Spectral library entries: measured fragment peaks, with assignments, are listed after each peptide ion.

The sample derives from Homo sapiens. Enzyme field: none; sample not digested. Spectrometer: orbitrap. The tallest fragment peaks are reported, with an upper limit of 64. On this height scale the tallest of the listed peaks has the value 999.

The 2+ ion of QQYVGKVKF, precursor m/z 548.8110
peak_mz 924.49 | rel_int 42
peak_mz 840.50 | rel_int 92 | assignment y(7)
peak_mz 839.41 | rel_int 59
peak_mz 816.40 | rel_int 48
peak_mz 786.41 | rel_int 33 | assignment b(7)-NH3
peak_mz 767.42 | rel_int 82
peak_mz 761.43 | rel_int 328
peak_mz 740.35 | rel_int 29
peak_mz 724.41 | rel_int 28
peak_mz 686.36 | rel_int 123 | assignment b(6)-H2O
peak_mz 677.43 | rel_int 62 | assignment y(6)
peak_mz 664.38 | rel_int 81
peak_mz 649.21 | rel_int 36
peak_mz 578.37 | rel_int 117 | assignment y(5)
peak_mz 558.27 | rel_int 70 | assignment b(5)-H2O
peak_mz 529.31 | rel_int 28
peak_mz 501.25 | rel_int 82 | assignment b(4)-H2O
peak_mz 473.25 | rel_int 27
peak_mz 448.26 | rel_int 42 | assignment int. YVGK
peak_mz 437.26 | rel_int 42
peak_mz 420.19 | rel_int 27 | assignment b(3)
peak_mz 420.15 | rel_int 73
peak_mz 413.29 | rel_int 62 | assignment int. GKVK
peak_mz 403.16 | rel_int 88 | assignment b(3)-NH3
peak_mz 402.18 | rel_int 85 | assignment b(3)-H2O
peak_mz 393.25 | rel_int 45 | assignment y(3)
peak_mz 392.16 | rel_int 84
peak_mz 389.18 | rel_int 30
peak_mz 384.26 | rel_int 84 | assignment int. VGKV
peak_mz 375.17 | rel_int 34
peak_mz 366.25 | rel_int 34
peak_mz 358.14 | rel_int 37
peak_mz 356.27 | rel_int 38 | assignment int. KVK
peak_mz 294.18 | rel_int 206 | assignment y(2)
peak_mz 291.18 | rel_int 115
peak_mz 285.19 | rel_int 165 | assignment int. VGK
peak_mz 277.15 | rel_int 43 | assignment y(2)-NH3
peak_mz 267.18 | rel_int 37
peak_mz 263.14 | rel_int 32
peak_mz 257.12 | rel_int 61 | assignment b(2)
peak_mz 240.13 | rel_int 29
peak_mz 240.10 | rel_int 181 | assignment b(2)-NH3
peak_mz 239.11 | rel_int 160 | assignment b(2)-H2O
peak_mz 235.14 | rel_int 92
peak_mz 233.13 | rel_int 38
peak_mz 228.17 | rel_int 117
peak_mz 227.03 | rel_int 47
peak_mz 217.14 | rel_int 32
peak_mz 212.10 | rel_int 51
peak_mz 211.12 | rel_int 52
peak_mz 195.08 | rel_int 43
peak_mz 186.12 | rel_int 295
peak_mz 183.15 | rel_int 52
peak_mz 182.08 | rel_int 70
peak_mz 175.12 | rel_int 34
peak_mz 169.13 | rel_int 68
peak_mz 166.09 | rel_int 90 | assignment y(1)
peak_mz 136.08 | rel_int 747 | assignment immonium Y
peak_mz 133.09 | rel_int 82
peak_mz 129.10 | rel_int 999
peak_mz 129.07 | rel_int 155
peak_mz 128.08 | rel_int 70
peak_mz 120.08 | rel_int 199 | assignment immonium F
peak_mz 110.07 | rel_int 39
P(correct): 99%

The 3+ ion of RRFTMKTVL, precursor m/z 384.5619
peak_mz 1179.46 | rel_int 60
peak_mz 1179.36 | rel_int 48
peak_mz 1152.80 | rel_int 318
peak_mz 1105.66 | rel_int 109
peak_mz 1039.72 | rel_int 318
peak_mz 1032.59 | rel_int 40
peak_mz 992.58 | rel_int 999
peak_mz 976.69 | rel_int 74
peak_mz 975.56 | rel_int 59
peak_mz 974.57 | rel_int 134
peak_mz 948.56 | rel_int 301
peak_mz 940.65 | rel_int 213
peak_mz 921.51 | rel_int 115 | assignment b(7)
peak_mz 903.50 | rel_int 509 | assignment b(7)-H2O
peak_mz 893.51 | rel_int 547 | assignment a(7)
peak_mz 885.49 | rel_int 326
peak_mz 877.62 | rel_int 165
peak_mz 877.48 | rel_int 128
peak_mz 868.46 | rel_int 133
peak_mz 859.47 | rel_int 531
peak_mz 842.45 | rel_int 112
peak_mz 820.46 | rel_int 784 | assignment b(6)
peak_mz 709.39 | rel_int 401
peak_mz 696.46 | rel_int 81
peak_mz 692.37 | rel_int 84 | assignment b(5)
peak_mz 675.34 | rel_int 153 | assignment b(5)-NH3
peak_mz 668.32 | rel_int 43
peak_mz 664.37 | rel_int 189 | assignment a(5)
peak_mz 647.34 | rel_int 83
peak_mz 561.33 | rel_int 64 | assignment b(4)
peak_mz 544.30 | rel_int 73 | assignment b(4)-NH3
peak_mz 471.20 | rel_int 42
peak_mz 470.76 | rel_int 44
peak_mz 461.26 | rel_int 67 | assignment b(7) 2+
peak_mz 453.31 | rel_int 64
peak_mz 439.26 | rel_int 45
peak_mz 439.24 | rel_int 75
peak_mz 438.75 | rel_int 52
peak_mz 404.18 | rel_int 69
peak_mz 396.77 | rel_int 73
peak_mz 388.26 | rel_int 42
peak_mz 362.18 | rel_int 84
peak_mz 324.13 | rel_int 48
peak_mz 301.84 | rel_int 66
peak_mz 295.83 | rel_int 57
peak_mz 285.13 | rel_int 151
peak_mz 284.68 | rel_int 42
peak_mz 257.14 | rel_int 106
peak_mz 242.15 | rel_int 59
peak_mz 231.17 | rel_int 42 | assignment y(2)
peak_mz 203.08 | rel_int 44
peak_mz 202.11 | rel_int 52
peak_mz 197.13 | rel_int 65
peak_mz 173.13 | rel_int 75
peak_mz 159.08 | rel_int 125
peak_mz 157.11 | rel_int 46 | assignment b(2) 2+
peak_mz 151.09 | rel_int 41
peak_mz 143.09 | rel_int 65
peak_mz 136.08 | rel_int 74
peak_mz 132.10 | rel_int 308 | assignment y(1)
peak_mz 129.10 | rel_int 306
peak_mz 123.12 | rel_int 43
peak_mz 120.08 | rel_int 132 | assignment immonium F
peak_mz 110.07 | rel_int 543
P(correct): 99%

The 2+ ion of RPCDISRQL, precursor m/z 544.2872
peak_mz 1087.57 | rel_int 999 | assignment parent
peak_mz 1070.55 | rel_int 290
peak_mz 1028.52 | rel_int 34
peak_mz 1013.30 | rel_int 27
peak_mz 974.48 | rel_int 739
peak_mz 957.46 | rel_int 266
peak_mz 931.47 | rel_int 258 | assignment y(8)
peak_mz 834.41 | rel_int 53 | assignment y(7)
peak_mz 818.38 | rel_int 89
peak_mz 811.39 | rel_int 84 | assignment b(7)-NH3
peak_mz 794.36 | rel_int 34
peak_mz 731.40 | rel_int 46 | assignment y(6)
peak_mz 689.34 | rel_int 53
peak_mz 672.31 | rel_int 86 | assignment b(6)
peak_mz 644.32 | rel_int 37 | assignment a(6)
peak_mz 616.38 | rel_int 164 | assignment y(5)
peak_mz 585.28 | rel_int 57 | assignment b(5)
peak_mz 535.29 | rel_int 46 | assignment parent-H2O 2+
peak_mz 514.76 | rel_int 33
peak_mz 514.23 | rel_int 33
peak_mz 503.29 | rel_int 73 | assignment y(4)
peak_mz 501.31 | rel_int 109
peak_mz 487.72 | rel_int 32
peak_mz 478.74 | rel_int 37 | assignment b(8) 2+
peak_mz 472.20 | rel_int 168 | assignment b(4)
peak_mz 466.24 | rel_int 36 | assignment y(8) 2+
peak_mz 455.17 | rel_int 57 | assignment b(4)-NH3
peak_mz 453.22 | rel_int 70
peak_mz 433.21 | rel_int 44
peak_mz 423.72 | rel_int 129
peak_mz 415.20 | rel_int 44
peak_mz 414.71 | rel_int 66 | assignment b(7) 2+
peak_mz 406.20 | rel_int 30 | assignment b(7)-NH3 2+
peak_mz 316.10 | rel_int 33 | assignment int. PCD
peak_mz 259.09 | rel_int 28
peak_mz 254.16 | rel_int 40 | assignment b(2)
peak_mz 243.13 | rel_int 39 | assignment y(2)-NH3
peak_mz 242.15 | rel_int 44 | assignment y(2)-H2O
peak_mz 237.13 | rel_int 28 | assignment b(2)-NH3
peak_mz 227.03 | rel_int 42
peak_mz 217.08 | rel_int 66
peak_mz 215.14 | rel_int 44
peak_mz 203.08 | rel_int 49
peak_mz 199.18 | rel_int 29
peak_mz 197.13 | rel_int 32
peak_mz 195.12 | rel_int 28
peak_mz 189.09 | rel_int 49
peak_mz 177.11 | rel_int 55
peak_mz 173.08 | rel_int 276
peak_mz 157.11 | rel_int 97
peak_mz 155.07 | rel_int 47
peak_mz 148.06 | rel_int 29
peak_mz 140.08 | rel_int 31
peak_mz 136.08 | rel_int 66
peak_mz 133.09 | rel_int 365
peak_mz 132.10 | rel_int 44 | assignment y(1)
peak_mz 131.07 | rel_int 40
peak_mz 129.10 | rel_int 89
peak_mz 129.05 | rel_int 114
peak_mz 120.08 | rel_int 63
peak_mz 115.09 | rel_int 37
peak_mz 112.09 | rel_int 80 | assignment immonium R-NH3
peak_mz 111.04 | rel_int 188
peak_mz 110.07 | rel_int 121
P(correct): 99%

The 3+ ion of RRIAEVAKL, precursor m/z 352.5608
peak_mz 1037.66 | rel_int 53
peak_mz 992.63 | rel_int 41
peak_mz 942.58 | rel_int 261
peak_mz 924.57 | rel_int 308 | assignment b(8)
peak_mz 867.99 | rel_int 22
peak_mz 813.50 | rel_int 20
peak_mz 796.48 | rel_int 320 | assignment b(7)
peak_mz 779.45 | rel_int 78 | assignment b(7)-NH3
peak_mz 768.48 | rel_int 466 | assignment a(7)
peak_mz 754.46 | rel_int 22
peak_mz 751.46 | rel_int 62
peak_mz 726.46 | rel_int 23
peak_mz 725.44 | rel_int 442 | assignment b(6)
peak_mz 708.41 | rel_int 76 | assignment b(6)-NH3
peak_mz 703.64 | rel_int 16
peak_mz 697.44 | rel_int 336 | assignment a(6)
peak_mz 680.42 | rel_int 21
peak_mz 666.39 | rel_int 16
peak_mz 655.42 | rel_int 16
peak_mz 638.40 | rel_int 19
peak_mz 626.37 | rel_int 999 | assignment b(5)
peak_mz 609.35 | rel_int 197 | assignment b(5)-NH3
peak_mz 598.38 | rel_int 363 | assignment a(5)
peak_mz 584.35 | rel_int 25
peak_mz 581.35 | rel_int 23
peak_mz 567.33 | rel_int 48
peak_mz 539.33 | rel_int 16
peak_mz 480.30 | rel_int 57 | assignment b(4)-NH3
peak_mz 454.28 | rel_int 21 | assignment b(8)-NH3 2+
peak_mz 440.28 | rel_int 19
peak_mz 409.27 | rel_int 37 | assignment b(3)-NH3
peak_mz 407.75 | rel_int 134
peak_mz 407.26 | rel_int 142
peak_mz 398.25 | rel_int 21
peak_mz 381.27 | rel_int 20
peak_mz 362.73 | rel_int 88
peak_mz 354.22 | rel_int 24 | assignment b(6)-H2O 2+
peak_mz 343.15 | rel_int 18
peak_mz 337.23 | rel_int 32
peak_mz 335.15 | rel_int 45
peak_mz 306.17 | rel_int 15
peak_mz 305.18 | rel_int 24 | assignment b(5)-NH3 2+
peak_mz 296.18 | rel_int 17 | assignment b(2)-NH3
peak_mz 291.18 | rel_int 16
peak_mz 265.14 | rel_int 241
peak_mz 260.20 | rel_int 28 | assignment y(2)
peak_mz 254.16 | rel_int 24
peak_mz 249.17 | rel_int 32 | assignment b(4) 2+
peak_mz 247.13 | rel_int 33
peak_mz 243.17 | rel_int 20 | assignment y(2)-NH3
peak_mz 235.17 | rel_int 23
peak_mz 227.04 | rel_int 35
peak_mz 211.10 | rel_int 130
peak_mz 209.08 | rel_int 78
peak_mz 203.08 | rel_int 44
peak_mz 200.14 | rel_int 59 | assignment int. AK
peak_mz 170.13 | rel_int 14
peak_mz 157.11 | rel_int 37 | assignment b(2) 2+
peak_mz 147.11 | rel_int 27
peak_mz 137.06 | rel_int 23
peak_mz 132.10 | rel_int 219 | assignment y(1)
peak_mz 130.09 | rel_int 22
peak_mz 129.10 | rel_int 674
peak_mz 110.07 | rel_int 30
P(correct): 99%

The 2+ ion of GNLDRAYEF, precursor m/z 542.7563
peak_mz 1083.55 | rel_int 432
peak_mz 952.52 | rel_int 327
peak_mz 924.53 | rel_int 117
peak_mz 919.43 | rel_int 169 | assignment b(8)
peak_mz 913.44 | rel_int 211 | assignment y(7)
peak_mz 891.43 | rel_int 321 | assignment a(8)
peak_mz 876.44 | rel_int 130
peak_mz 874.41 | rel_int 85
peak_mz 824.46 | rel_int 950
peak_mz 811.44 | rel_int 89
peak_mz 800.36 | rel_int 171 | assignment y(6)
peak_mz 796.47 | rel_int 693
peak_mz 790.38 | rel_int 136 | assignment b(7)
peak_mz 769.45 | rel_int 552
peak_mz 763.35 | rel_int 87
peak_mz 762.39 | rel_int 327 | assignment a(7)
peak_mz 753.43 | rel_int 939
peak_mz 752.44 | rel_int 82
peak_mz 745.36 | rel_int 160
peak_mz 725.43 | rel_int 865
peak_mz 711.38 | rel_int 497
peak_mz 683.38 | rel_int 191
peak_mz 672.39 | rel_int 124
peak_mz 640.34 | rel_int 940
peak_mz 638.35 | rel_int 182
peak_mz 627.32 | rel_int 122 | assignment b(6)
peak_mz 612.35 | rel_int 999
peak_mz 612.31 | rel_int 83
peak_mz 610.30 | rel_int 127 | assignment b(6)-NH3
peak_mz 599.33 | rel_int 126 | assignment a(6)
peak_mz 556.28 | rel_int 129 | assignment b(5)
peak_mz 539.26 | rel_int 134 | assignment b(5)-NH3
peak_mz 510.26 | rel_int 82
peak_mz 482.26 | rel_int 103
peak_mz 427.28 | rel_int 119
peak_mz 411.19 | rel_int 87
peak_mz 385.23 | rel_int 117
peak_mz 369.25 | rel_int 95
peak_mz 365.15 | rel_int 120
peak_mz 363.22 | rel_int 189
peak_mz 314.13 | rel_int 110
peak_mz 277.12 | rel_int 256 | assignment y(2)-H2O
peak_mz 243.13 | rel_int 330
peak_mz 242.15 | rel_int 425
peak_mz 231.11 | rel_int 149
peak_mz 208.11 | rel_int 204
peak_mz 203.08 | rel_int 171
peak_mz 200.10 | rel_int 293
peak_mz 197.13 | rel_int 151
peak_mz 185.09 | rel_int 201
peak_mz 182.08 | rel_int 92
peak_mz 180.11 | rel_int 97
peak_mz 172.07 | rel_int 243 | assignment b(2)
peak_mz 166.09 | rel_int 505 | assignment y(1)
peak_mz 157.13 | rel_int 90
peak_mz 157.10 | rel_int 257
peak_mz 155.05 | rel_int 91 | assignment b(2)-NH3
peak_mz 136.08 | rel_int 576 | assignment immonium Y
peak_mz 133.09 | rel_int 114
peak_mz 132.10 | rel_int 377
peak_mz 129.10 | rel_int 299
peak_mz 127.05 | rel_int 161
peak_mz 120.08 | rel_int 738 | assignment immonium F
peak_mz 110.07 | rel_int 140
P(correct): 99%

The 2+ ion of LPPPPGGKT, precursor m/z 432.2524
peak_mz 768.52 | rel_int 16
peak_mz 750.41 | rel_int 229 | assignment y(8)
peak_mz 653.36 | rel_int 794 | assignment y(7)
peak_mz 631.35 | rel_int 25
peak_mz 591.36 | rel_int 16
peak_mz 556.31 | rel_int 999 | assignment y(6)
peak_mz 552.31 | rel_int 41
peak_mz 538.30 | rel_int 32 | assignment y(6)-H2O
peak_mz 534.30 | rel_int 109 | assignment int. PPPGGK
peak_mz 503.26 | rel_int 47 | assignment int. PPPPGG
peak_mz 494.31 | rel_int 31
peak_mz 485.25 | rel_int 12
peak_mz 476.26 | rel_int 13
peak_mz 469.24 | rel_int 14
peak_mz 459.26 | rel_int 278 | assignment y(5)
peak_mz 455.26 | rel_int 41
peak_mz 441.25 | rel_int 27 | assignment y(5)-H2O
peak_mz 437.25 | rel_int 169 | assignment int. PPGGK
peak_mz 406.21 | rel_int 67 | assignment int. PPPGG
peak_mz 397.26 | rel_int 12
peak_mz 378.14 | rel_int 11
peak_mz 366.71 | rel_int 14 | assignment y(8)-H2O 2+
peak_mz 366.22 | rel_int 16
peak_mz 362.20 | rel_int 22 | assignment y(4)
peak_mz 362.03 | rel_int 28
peak_mz 358.21 | rel_int 13
peak_mz 349.19 | rel_int 16 | assignment int. PPPG
peak_mz 340.20 | rel_int 123 | assignment int. PGGK
peak_mz 336.11 | rel_int 10
peak_mz 327.18 | rel_int 191 | assignment y(7) 2+
peak_mz 327.04 | rel_int 11
peak_mz 325.19 | rel_int 29
peak_mz 318.67 | rel_int 19 | assignment y(7)-NH3 2+
peak_mz 318.18 | rel_int 22 | assignment y(7)-H2O 2+
peak_mz 309.16 | rel_int 23 | assignment int. PPGG
peak_mz 308.20 | rel_int 13 | assignment b(3)
peak_mz 305.18 | rel_int 14 | assignment y(3)
peak_mz 281.16 | rel_int 11
peak_mz 278.66 | rel_int 134 | assignment y(6) 2+
peak_mz 276.66 | rel_int 13
peak_mz 269.65 | rel_int 17 | assignment y(6)-H2O 2+
peak_mz 252.13 | rel_int 13 | assignment int. PPG
peak_mz 248.16 | rel_int 14 | assignment y(2)
peak_mz 243.15 | rel_int 38 | assignment int. GGK
peak_mz 235.12 | rel_int 13
peak_mz 230.13 | rel_int 13 | assignment y(5) 2+
peak_mz 227.03 | rel_int 23
peak_mz 212.10 | rel_int 32 | assignment int. PGG
peak_mz 211.14 | rel_int 124 | assignment b(2)
peak_mz 203.08 | rel_int 19
peak_mz 195.11 | rel_int 130 | assignment int. PP
peak_mz 186.12 | rel_int 52 | assignment int. GK
peak_mz 183.15 | rel_int 371 | assignment a(2)
peak_mz 183.14 | rel_int 19
peak_mz 169.10 | rel_int 13
peak_mz 168.43 | rel_int 10
peak_mz 167.12 | rel_int 60 | assignment int. PP-CO
peak_mz 157.10 | rel_int 15
peak_mz 155.08 | rel_int 17 | assignment int. PG
peak_mz 129.10 | rel_int 171
peak_mz 126.05 | rel_int 174
peak_mz 120.07 | rel_int 44 | assignment y(1)
P(correct): 90%
Other possibilities: IPPPPGKTG | 5%